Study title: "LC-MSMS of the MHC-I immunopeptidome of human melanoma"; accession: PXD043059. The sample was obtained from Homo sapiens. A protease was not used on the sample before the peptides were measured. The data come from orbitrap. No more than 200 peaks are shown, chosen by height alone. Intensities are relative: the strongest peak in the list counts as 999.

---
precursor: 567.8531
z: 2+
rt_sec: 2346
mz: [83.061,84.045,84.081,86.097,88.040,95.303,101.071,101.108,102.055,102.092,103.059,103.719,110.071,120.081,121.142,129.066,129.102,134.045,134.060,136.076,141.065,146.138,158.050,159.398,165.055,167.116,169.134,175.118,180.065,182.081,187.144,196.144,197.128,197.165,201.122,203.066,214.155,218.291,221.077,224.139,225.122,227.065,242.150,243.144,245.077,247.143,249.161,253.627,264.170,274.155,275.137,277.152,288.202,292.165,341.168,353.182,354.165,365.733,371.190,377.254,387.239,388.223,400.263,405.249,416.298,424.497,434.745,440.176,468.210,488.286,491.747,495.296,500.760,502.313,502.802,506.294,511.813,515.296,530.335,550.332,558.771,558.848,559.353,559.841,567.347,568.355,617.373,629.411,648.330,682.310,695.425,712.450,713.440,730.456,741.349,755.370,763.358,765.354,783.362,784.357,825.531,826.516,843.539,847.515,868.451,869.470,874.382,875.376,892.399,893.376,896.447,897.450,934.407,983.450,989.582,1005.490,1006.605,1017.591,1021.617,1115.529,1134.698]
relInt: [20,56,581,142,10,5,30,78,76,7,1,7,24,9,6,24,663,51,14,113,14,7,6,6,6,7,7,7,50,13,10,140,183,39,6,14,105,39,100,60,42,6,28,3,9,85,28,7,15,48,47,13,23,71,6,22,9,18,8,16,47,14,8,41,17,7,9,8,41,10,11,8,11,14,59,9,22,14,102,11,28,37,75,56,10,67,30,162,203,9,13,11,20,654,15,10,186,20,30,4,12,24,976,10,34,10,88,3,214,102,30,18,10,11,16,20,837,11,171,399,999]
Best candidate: KYLTVNKRL [very high, 99%]
Molecular formula: C52H91N15O13; Explained intensity: 55%; Measured neutral mass: 1133.692 Da
Peak assignments:
mz,ion
288.202,y2
416.298,y3
530.335,y4
629.411,y5
730.456,y6
365.733,y6²⁺
843.539,y7
1006.605,y8
292.165,b2
405.249,b3
506.294,b4
847.515,b7
502.313,b8²⁺
712.450,y6-H2O
713.440,y6-NH3
825.531,y7-H2O
826.516,y7-NH3
989.582,y8-NH3
495.296,y8-NH3²⁺
274.155,b2-H2O
275.137,b2-NH3
387.239,b3-H2O
388.223,b3-NH3
488.286,b4-H2O
101.108,a1
264.170,a2
377.254,a3
558.848,p-H2O²⁺
1134.698,p
84.081,immonium K-NH3
86.097,immonium L/I
136.076,immonium Y